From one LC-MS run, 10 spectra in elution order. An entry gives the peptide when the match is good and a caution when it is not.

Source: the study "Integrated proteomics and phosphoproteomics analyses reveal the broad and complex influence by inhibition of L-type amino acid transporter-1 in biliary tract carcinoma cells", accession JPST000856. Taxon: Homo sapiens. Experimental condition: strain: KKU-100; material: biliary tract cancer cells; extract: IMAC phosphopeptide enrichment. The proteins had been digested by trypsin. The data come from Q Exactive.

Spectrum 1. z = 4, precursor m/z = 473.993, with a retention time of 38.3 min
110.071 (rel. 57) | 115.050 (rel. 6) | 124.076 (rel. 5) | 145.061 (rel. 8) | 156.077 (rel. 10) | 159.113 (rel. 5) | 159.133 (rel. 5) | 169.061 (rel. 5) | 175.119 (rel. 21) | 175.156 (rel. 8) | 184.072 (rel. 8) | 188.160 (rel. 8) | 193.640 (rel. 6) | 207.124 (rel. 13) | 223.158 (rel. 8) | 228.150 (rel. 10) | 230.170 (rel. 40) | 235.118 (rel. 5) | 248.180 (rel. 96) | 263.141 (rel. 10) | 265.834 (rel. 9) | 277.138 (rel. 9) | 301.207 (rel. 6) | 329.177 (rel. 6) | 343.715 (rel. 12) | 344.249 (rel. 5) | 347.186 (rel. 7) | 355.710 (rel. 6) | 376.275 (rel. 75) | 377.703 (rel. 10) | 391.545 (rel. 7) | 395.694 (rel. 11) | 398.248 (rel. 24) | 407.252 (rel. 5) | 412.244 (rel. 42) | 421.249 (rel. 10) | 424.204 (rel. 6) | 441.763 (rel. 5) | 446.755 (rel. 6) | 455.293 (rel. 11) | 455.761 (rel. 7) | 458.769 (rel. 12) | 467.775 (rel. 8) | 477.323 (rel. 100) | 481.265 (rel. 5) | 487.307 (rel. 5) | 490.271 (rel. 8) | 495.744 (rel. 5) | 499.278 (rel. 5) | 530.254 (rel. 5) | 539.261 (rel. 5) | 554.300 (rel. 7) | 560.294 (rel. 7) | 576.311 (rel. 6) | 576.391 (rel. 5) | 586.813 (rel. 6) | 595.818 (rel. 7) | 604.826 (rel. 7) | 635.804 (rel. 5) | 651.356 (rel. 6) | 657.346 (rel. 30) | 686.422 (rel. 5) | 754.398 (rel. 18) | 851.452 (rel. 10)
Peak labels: y(1) +R 175.119, y(4) +FTH 560.294, y(5) +P 657.346, y(5)++ 329.177, y(6) +P 754.398, y(6)++ 377.703, y(7) +P 851.452, b(1)++ +(tmt)-R 193.640, b(2)++ +S(ph) 277.138, b(2)-H3PO4 455.293, b(2)-H3PO4++ 228.150, b(5)-H3PO4++ 355.710, b(5)-H2O++ 395.694, immonium H 110.071, whole tag 230.170
Peptide: (tmt)-RS(ph)PASPHPPPFTHR 0.90; (tmt)-RSPAS(ph)PHPPPFTHR 0.05
Elemental formula: C79[13C]4H127N25[15N]O23P
Theoretical neutral mass: 1891.9410 Da
Explained intensity: 28%
Cleavages seen: 7 of 13

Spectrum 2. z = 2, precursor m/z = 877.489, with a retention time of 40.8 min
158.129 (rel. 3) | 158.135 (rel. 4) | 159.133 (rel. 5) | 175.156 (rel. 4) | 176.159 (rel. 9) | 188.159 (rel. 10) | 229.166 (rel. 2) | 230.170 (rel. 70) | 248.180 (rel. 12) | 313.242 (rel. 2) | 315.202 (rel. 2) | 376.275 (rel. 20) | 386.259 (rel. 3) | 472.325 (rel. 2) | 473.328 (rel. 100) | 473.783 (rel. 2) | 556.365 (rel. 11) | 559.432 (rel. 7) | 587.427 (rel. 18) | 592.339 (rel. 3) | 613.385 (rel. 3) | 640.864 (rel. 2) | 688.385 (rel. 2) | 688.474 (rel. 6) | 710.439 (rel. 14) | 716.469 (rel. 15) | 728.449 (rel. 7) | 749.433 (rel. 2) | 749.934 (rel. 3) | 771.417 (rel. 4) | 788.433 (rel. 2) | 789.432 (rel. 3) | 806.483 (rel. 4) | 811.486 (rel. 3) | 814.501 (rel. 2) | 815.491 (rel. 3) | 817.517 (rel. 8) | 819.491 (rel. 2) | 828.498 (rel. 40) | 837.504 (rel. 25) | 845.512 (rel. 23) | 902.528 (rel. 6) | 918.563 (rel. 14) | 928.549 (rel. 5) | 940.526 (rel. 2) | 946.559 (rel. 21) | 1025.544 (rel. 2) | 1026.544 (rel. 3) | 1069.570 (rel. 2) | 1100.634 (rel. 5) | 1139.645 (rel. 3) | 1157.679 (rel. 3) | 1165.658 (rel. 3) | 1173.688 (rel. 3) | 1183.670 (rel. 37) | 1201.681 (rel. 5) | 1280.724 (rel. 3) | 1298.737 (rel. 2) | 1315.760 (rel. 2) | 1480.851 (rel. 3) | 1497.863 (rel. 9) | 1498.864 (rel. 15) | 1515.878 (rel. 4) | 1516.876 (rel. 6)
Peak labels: y(1) +K(tmt) 376.275, y(2) +P 473.328, b(1) +(tmt)-K(tmt) 587.427, b(2) +E 716.469, b(3) +E 845.512, b(4) +T 946.559, b(4)++ 473.783, b(6) +PG 1100.634, y(3)-H3PO4 556.365, y(4)-H3PO4 613.385, y(5)-H3PO4 710.439, y(6)-H3PO4 811.486, y(7)-H3PO4 940.526, y(8)-H3PO4 1069.570, b(4)-H2O 928.549, b(7)-H3PO4 1183.670, b(7)-H3PO4++ 592.339, b(8)-H3PO4 1280.724, b(8)-H3PO4++ 640.864, a(1) 559.432, a(2) 688.474, a(3) 817.517, a(4) 918.563, prec-H3PO4++ 828.498, whole tag 230.170
Peptide: (tmt)-K(tmt)EETPGT(ph)PK(tmt) 0.99
Elemental formula: C66[13C]12H132N14[15N]3O25P
Theoretical neutral mass: 1752.9632 Da
Explained intensity: 70%
Cleavages seen: 7 of 8

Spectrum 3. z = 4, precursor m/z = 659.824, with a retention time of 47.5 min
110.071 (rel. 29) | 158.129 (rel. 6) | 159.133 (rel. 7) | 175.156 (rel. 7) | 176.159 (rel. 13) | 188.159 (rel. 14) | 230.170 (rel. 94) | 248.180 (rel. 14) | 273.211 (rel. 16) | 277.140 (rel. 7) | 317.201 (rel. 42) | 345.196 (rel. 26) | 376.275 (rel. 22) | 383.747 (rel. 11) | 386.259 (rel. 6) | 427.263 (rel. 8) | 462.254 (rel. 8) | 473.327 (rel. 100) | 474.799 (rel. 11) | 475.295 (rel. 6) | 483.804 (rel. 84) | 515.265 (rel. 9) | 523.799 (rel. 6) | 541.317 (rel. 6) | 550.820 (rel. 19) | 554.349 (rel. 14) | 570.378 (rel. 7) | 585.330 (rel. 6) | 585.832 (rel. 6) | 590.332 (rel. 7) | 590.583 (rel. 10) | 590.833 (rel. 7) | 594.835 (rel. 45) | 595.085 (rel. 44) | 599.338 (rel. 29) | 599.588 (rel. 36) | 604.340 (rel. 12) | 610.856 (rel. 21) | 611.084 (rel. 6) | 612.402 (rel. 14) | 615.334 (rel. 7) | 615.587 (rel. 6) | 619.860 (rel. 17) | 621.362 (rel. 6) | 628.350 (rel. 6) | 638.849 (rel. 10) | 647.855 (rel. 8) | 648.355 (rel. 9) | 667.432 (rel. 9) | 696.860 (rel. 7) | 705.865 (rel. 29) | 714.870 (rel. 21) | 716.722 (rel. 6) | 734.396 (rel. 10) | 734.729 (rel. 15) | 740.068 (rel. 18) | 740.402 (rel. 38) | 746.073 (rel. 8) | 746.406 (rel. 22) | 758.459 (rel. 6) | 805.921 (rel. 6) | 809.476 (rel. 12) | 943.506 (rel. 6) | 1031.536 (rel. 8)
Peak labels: y(1) +K(tmt) 376.275, y(2) +P 473.327, y(4)++ +HR 383.747, y(5)++ +S 427.263, y(6)++ +L 483.804, y(7)++ +D 541.317, b(1) +(tmt)-D 345.196, y(3)-NH3 612.402, y(6)-H2O++ 474.799, y(6)-NH3++ 475.295, y(9)-H3PO4++ 604.340, y(10)-H3PO4++ 647.855, a(1) 317.201, immonium H 110.071, whole tag 230.170, y(10)-H3PO4++ M+1 648.355
Peptide: (tmt)-DM(ox)S(ph)LK(tmt)DSGS(ph)DLSHRPK(tmt) 0.75; (tmt)-DM(ox)S(ph)LK(tmt)DS(ph)GSDLSHRPK(tmt) 0.10; (tmt)-DM(ox)SLK(tmt)DS(ph)GS(ph)DLSHRPK(tmt) 0.10

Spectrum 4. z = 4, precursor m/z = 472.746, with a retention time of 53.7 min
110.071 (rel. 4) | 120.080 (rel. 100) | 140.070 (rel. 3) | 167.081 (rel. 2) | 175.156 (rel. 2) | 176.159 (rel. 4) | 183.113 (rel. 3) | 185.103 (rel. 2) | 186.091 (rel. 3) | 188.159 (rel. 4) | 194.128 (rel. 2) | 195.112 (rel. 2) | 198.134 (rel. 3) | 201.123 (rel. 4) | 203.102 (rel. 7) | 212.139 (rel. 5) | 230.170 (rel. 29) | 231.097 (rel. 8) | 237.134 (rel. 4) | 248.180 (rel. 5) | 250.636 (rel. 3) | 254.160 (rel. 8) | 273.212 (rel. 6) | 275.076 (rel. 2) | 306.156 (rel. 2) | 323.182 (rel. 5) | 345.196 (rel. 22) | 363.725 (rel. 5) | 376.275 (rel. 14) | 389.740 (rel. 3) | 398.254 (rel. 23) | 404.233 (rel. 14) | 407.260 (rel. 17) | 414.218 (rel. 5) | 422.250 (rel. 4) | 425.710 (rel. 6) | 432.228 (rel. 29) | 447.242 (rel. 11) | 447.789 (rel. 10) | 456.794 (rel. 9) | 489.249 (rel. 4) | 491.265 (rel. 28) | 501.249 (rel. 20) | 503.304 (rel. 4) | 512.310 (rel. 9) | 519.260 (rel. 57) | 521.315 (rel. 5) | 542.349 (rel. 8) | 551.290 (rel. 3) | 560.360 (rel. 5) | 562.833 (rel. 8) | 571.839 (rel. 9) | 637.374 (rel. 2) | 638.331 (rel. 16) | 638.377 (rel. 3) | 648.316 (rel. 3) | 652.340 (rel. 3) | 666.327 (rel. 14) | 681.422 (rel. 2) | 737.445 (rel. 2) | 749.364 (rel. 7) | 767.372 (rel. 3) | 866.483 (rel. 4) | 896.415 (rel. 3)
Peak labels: y(1) +K(tmt) 376.275, y(5)++ 447.242, b(1) +(tmt)-D 345.196, b(2) +S 432.228, b(3) +S 519.260, b(4) +F 666.327, b(5) +T 767.372, b(6) +E 896.415, y(3)-H3PO4 542.349, y(5)-H3PO4++ 398.254, y(6)-H3PO4++ 447.789, y(7)-H3PO4++ 512.310, y(8)-H3PO4++ 562.833, b(2)-H2O 414.218, b(3)-H2O 501.249, b(4)-H2O 648.316, b(5)-H2O 749.364, a(2) 404.233, a(3) 491.265, a(4) 638.331, int(TE-CO) 203.102, int(TE) 231.097, int(PR) 254.160, immonium F 120.080, whole tag 230.170
Peptide: (tmt)-DSSFTEVPRS(ph)PK(tmt) 0.98
Elemental formula: C74[13C]8H133N18[15N]2O28P
Theoretical neutral mass: 1886.9545 Da
Explained intensity: 74%
Cleavages seen: 8 of 11

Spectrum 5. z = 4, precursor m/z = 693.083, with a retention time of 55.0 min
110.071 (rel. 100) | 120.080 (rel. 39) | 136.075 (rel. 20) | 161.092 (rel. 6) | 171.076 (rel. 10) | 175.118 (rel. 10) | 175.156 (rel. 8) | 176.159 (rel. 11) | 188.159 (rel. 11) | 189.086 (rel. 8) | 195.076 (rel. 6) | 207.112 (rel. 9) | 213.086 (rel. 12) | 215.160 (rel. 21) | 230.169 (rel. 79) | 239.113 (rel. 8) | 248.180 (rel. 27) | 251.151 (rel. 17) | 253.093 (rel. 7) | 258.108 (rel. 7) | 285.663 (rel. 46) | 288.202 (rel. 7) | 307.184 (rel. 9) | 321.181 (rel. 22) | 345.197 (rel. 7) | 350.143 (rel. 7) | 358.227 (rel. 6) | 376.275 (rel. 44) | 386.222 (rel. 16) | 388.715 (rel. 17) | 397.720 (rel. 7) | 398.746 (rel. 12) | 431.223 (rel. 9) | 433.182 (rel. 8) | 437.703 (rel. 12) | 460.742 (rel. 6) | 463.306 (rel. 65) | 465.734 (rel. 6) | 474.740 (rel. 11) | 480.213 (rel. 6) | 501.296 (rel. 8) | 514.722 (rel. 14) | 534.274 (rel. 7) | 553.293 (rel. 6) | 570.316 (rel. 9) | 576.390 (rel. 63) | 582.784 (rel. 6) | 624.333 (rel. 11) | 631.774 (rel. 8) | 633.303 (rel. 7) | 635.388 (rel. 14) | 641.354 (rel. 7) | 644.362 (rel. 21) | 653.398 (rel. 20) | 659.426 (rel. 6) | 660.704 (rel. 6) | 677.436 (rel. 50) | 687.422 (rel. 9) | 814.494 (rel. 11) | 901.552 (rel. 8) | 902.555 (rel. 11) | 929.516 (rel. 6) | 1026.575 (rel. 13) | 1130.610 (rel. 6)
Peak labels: y(1) +K(tmt) 376.275, y(2) +S 463.306, y(3) +L 576.390, y(4) +T 677.436, y(5) +H 814.494, y(6) +D 929.516, y(7) +P 1026.575, b(2) +(tmt)-RD 501.296, b(2)++ 251.151, b(6)++ 480.213, y(4)-H2O 659.426, y(5)-H2O++ 398.746, b(3)-H3PO4 570.316, b(3)-H3PO4++ 285.663, b(4)-H3PO4 641.354, b(4)-H3PO4++ 321.181, b(6)-H3PO4++ 431.223, b(7)-H3PO4++ 474.740, b(7)-H2O++ 514.722, b(9)-H2O++ 631.774, int(ST-CO) 161.092, int(ST-H2O) 171.076, int(ST) 189.086, int(PD) 213.086, int(HT) 239.113, int(DH) 253.093, int(PDH) 350.143, immonium H 110.071, immonium F 120.080, immonium Y 136.075, whole tag 230.169
Peptide: (tmt)-RDS(ph)AYGSFSTSSSTPDHTLSK(tmt) 0.99
Elemental formula: C109[13C]8H184N29[15N]2O44P
Theoretical neutral mass: 2768.3060 Da
Explained intensity: 68%
Cleavages seen: 9 of 20

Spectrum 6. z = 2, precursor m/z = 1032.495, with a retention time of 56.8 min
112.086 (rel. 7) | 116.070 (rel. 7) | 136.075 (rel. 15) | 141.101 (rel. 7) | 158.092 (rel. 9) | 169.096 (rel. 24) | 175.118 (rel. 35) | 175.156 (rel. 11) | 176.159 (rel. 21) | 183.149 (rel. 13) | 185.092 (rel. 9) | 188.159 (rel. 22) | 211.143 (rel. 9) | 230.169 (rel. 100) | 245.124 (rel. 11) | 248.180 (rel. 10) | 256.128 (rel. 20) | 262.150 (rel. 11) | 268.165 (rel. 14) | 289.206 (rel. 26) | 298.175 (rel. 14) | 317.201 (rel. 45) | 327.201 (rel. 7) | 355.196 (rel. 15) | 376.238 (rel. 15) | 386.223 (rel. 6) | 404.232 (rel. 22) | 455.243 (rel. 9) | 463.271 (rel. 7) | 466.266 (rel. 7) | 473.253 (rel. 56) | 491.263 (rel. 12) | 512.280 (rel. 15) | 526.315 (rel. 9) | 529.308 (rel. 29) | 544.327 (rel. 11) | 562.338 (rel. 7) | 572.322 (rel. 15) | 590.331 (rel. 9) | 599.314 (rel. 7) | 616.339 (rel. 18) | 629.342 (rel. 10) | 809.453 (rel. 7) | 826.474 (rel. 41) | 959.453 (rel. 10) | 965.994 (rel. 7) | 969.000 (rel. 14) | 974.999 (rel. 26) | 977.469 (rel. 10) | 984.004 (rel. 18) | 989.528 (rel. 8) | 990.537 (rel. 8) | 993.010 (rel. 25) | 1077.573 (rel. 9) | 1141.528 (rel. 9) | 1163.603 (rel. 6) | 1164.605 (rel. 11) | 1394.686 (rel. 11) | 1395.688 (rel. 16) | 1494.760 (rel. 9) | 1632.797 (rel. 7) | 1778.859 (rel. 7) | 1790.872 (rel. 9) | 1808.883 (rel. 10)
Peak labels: y(1) +R 175.118, y(2) +S 262.150, y(5) +PAV 529.308, y(6) +S 616.339, y(8) +PI 826.474, y(9) +Y 989.528, y(11) +SS 1163.603, b(1) +(tmt)-S 317.201, b(2) +S 404.232, b(3) +S 491.263, b(4) +V 590.331, y(1)-NH3 158.092, y(2)-NH3 245.124, y(5)-NH3 512.280, y(6)-NH3 599.314, y(8)-NH3 809.453, b(2)-H2O 386.223, b(3)-H2O 473.253, b(4)-H2O 572.322, b(5)-H2O 629.342, b(9)-H3PO4 977.469, a(1) 289.206, a(2) 376.238, a(3) 463.271, a(4) 562.338, int(PA-CO) 141.101, int(PA) 169.096, int(PI-CO) 183.149, int(SP) 185.092, int(PI) 211.143, int(SPA) 256.128, int(PAV) 268.165, int(PIS) 298.175, int(SPAV) 355.196, int(PISPA) 466.266, immonium R-NH3 112.086, immonium Y 136.075, whole tag 230.169, y(9) M+1 990.537
Peptide: (tmt)-SSSVGS(ph)SSSYPISPAVSR 0.50; (tmt)-SSS(ph)VGSSSSYPISPAVSR 0.25; (tmt)-SSSVGSS(ph)SSYPISPAVSR 0.20

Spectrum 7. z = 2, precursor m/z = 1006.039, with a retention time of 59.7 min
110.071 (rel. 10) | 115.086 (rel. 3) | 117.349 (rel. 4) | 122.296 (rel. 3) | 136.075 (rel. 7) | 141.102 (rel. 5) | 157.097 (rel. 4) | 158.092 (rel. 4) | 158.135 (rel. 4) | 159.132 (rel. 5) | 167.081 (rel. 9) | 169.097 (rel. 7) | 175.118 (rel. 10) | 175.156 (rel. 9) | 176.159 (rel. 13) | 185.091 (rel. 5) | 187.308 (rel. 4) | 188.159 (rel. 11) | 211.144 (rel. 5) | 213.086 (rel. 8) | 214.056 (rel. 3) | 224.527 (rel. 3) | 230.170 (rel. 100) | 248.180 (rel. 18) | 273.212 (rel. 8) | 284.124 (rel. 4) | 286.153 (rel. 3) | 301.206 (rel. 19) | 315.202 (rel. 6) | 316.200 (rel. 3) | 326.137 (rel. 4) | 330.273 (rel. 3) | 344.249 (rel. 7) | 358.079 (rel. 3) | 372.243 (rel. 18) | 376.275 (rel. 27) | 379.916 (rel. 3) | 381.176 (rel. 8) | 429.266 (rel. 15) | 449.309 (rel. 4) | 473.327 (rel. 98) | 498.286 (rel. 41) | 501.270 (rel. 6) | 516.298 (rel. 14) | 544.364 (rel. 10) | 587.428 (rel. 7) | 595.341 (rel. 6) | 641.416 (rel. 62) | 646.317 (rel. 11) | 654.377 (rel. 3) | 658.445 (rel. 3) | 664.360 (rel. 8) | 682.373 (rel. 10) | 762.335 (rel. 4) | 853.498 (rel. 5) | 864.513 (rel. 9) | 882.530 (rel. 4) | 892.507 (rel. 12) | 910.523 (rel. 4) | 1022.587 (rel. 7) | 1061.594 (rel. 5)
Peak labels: y(1) +K(tmt) 376.275, y(2) +P 473.327, y(3) +A 544.364, y(4) +P 641.416, y(6) +PD 853.498, b(1) +(tmt)-A 301.206, b(2) +A 372.243, b(3) +G 429.266, b(4) +S 516.298, b(4)-H2O 498.286, b(5)-H2O 595.341, b(6)-H3PO4 682.373, b(6)-H2O 762.335, b(8)-H3PO4 892.507, a(1) 273.212, a(2) 344.249, int(PA-CO) 141.102, int(SP-CO) 157.097, int(SP-H2O) 167.081, int(PA) 169.097, int(SP) 185.091, int(PL) 211.144, int(PD) 213.086, int(APD) 284.124, int(PAPD) 381.176, whole tag 230.170
Peptide: (tmt)-AAGSPS(ph)PLPAPDPAPK(tmt) 0.75; (tmt)-AAGS(ph)PSPLPAPDPAPK(tmt) 0.20

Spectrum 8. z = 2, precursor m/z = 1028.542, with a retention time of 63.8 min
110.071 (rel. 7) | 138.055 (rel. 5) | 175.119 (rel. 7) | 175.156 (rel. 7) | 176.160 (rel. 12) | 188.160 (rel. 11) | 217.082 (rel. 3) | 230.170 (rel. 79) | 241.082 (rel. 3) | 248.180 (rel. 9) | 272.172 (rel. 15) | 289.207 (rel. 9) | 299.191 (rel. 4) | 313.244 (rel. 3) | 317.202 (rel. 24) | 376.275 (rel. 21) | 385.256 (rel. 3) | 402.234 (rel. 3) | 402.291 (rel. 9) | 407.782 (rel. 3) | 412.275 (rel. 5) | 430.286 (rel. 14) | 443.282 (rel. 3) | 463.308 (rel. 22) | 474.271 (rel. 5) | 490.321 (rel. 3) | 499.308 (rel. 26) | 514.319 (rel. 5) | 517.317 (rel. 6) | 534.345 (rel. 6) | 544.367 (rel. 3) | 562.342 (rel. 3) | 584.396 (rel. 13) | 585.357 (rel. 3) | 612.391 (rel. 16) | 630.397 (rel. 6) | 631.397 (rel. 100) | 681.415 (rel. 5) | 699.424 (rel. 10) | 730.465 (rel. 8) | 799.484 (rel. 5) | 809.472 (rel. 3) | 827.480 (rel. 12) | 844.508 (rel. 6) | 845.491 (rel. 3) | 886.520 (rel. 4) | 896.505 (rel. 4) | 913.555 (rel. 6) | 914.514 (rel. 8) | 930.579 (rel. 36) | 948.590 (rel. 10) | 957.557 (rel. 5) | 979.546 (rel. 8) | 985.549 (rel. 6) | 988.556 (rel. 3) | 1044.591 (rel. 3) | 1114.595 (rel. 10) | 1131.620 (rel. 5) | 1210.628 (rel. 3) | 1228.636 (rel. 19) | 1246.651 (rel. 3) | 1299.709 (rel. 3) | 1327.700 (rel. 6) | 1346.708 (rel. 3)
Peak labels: y(1) +K(tmt) 376.275, y(2) +S 463.308, y(3) +A 534.345, y(4) +P 631.397, y(5) +V 730.465, y(6) +N 844.508, y(8) +AE 1044.591, y(9) +S 1131.620, b(1) +(tmt)-S 317.202, b(2) +I 430.286, b(3) +S 517.317, b(4) +L 630.397, b(2)-H2O 412.275, b(3)-H2O 499.308, b(4)-H2O 612.391, b(5)-H3PO4 699.424, b(6)-H3PO4 827.480, b(7)-H3PO4 914.514, b(8)-H3PO4 985.549, b(9)-H3PO4 1114.595, b(10)-H3PO4 1228.636, b(11)-H3PO4 1327.700, a(1) 289.207, a(2) 402.291, prec-H3PO4++ 979.546, whole tag 230.170
Peptide: (tmt)-SISLS(ph)QSAENVPASK(tmt) 0.70; (tmt)-SIS(ph)LSQSAENVPASK(tmt) 0.15; (tmt)-SISLSQS(ph)AENVPASK(tmt) 0.10

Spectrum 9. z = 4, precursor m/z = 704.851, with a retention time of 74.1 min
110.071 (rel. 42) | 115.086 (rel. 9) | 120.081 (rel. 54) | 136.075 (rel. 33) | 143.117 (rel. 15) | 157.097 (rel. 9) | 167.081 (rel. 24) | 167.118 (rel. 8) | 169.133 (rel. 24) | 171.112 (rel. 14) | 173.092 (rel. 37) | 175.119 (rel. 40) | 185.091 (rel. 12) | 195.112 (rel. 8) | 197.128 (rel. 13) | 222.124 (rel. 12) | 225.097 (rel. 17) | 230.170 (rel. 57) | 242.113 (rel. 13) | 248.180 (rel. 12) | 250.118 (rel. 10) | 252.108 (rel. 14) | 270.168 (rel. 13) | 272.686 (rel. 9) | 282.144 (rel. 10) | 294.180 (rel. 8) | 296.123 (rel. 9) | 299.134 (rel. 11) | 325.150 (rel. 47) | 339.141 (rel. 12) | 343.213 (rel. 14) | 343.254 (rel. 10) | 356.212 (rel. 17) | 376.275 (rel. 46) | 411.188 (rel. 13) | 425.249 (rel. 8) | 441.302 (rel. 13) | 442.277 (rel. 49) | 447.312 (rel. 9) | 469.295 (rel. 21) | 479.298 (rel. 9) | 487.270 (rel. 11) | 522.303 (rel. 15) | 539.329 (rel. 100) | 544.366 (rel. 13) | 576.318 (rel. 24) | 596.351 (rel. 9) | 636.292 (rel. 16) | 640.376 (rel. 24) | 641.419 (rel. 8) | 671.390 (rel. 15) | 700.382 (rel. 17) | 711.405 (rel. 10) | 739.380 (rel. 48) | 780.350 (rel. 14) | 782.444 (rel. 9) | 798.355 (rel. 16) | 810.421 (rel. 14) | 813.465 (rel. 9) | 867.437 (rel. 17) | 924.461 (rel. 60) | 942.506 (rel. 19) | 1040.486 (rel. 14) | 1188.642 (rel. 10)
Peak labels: y(1) +R 175.119, y(4) +PVA 442.277, y(5) +P 539.329, y(5)++ 270.168, y(6) +T 640.376, y(7)++ +A 356.212, y(8) +A 782.444, b(6) 798.355, b(8) +LE 1040.486, y(4)-NH3 425.249, y(5)-NH3 522.303, b(3)-H3PO4 469.295, b(4)-H2O 636.292, b(6)-H3PO4 700.382, b(6)-H2O 780.350, b(7)-H3PO4 813.465, b(8)-H3PO4 942.506, b(10)-H3PO4 1188.642, int(PPS) 282.144, int(PPV) 294.180, int(SHN) 339.141, int(PPSE) 411.188, immonium H 110.071, immonium F 120.081, whole tag 230.170
Peptide: (tmt)-GS(ph)ISSGLEFVSHNPPSEAATPPVAR 0.85; none of these 0.15
Elemental formula: C117[13C]4H192N32[15N]O42P
Theoretical neutral mass: 2815.3745 Da
Explained intensity: 47%
Cleavages seen: 8 of 24

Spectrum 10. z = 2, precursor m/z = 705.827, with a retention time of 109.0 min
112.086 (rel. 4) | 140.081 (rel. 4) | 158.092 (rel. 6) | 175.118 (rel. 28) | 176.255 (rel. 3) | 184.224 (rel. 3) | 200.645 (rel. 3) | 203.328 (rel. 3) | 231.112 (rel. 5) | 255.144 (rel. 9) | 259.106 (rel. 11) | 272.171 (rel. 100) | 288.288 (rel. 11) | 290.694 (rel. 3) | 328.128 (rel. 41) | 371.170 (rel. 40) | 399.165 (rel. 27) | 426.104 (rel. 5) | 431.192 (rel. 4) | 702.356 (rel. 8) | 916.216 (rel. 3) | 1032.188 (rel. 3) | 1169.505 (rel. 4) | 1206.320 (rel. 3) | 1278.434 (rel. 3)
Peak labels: y(1) +R 175.118, y(2) +P 272.171, b(3) +(ac)-GNN 328.128, y(1)-NH3 158.092, y(2)-NH3 255.144, immonium R-NH3 112.086
Peptide: (ac)-GNNFS(ph)SIPSLPR 0.45; (ac)-GNNFSS(ph)IPSLPR 0.40; (ac)-GNNFSSIPS(ph)LPR 0.05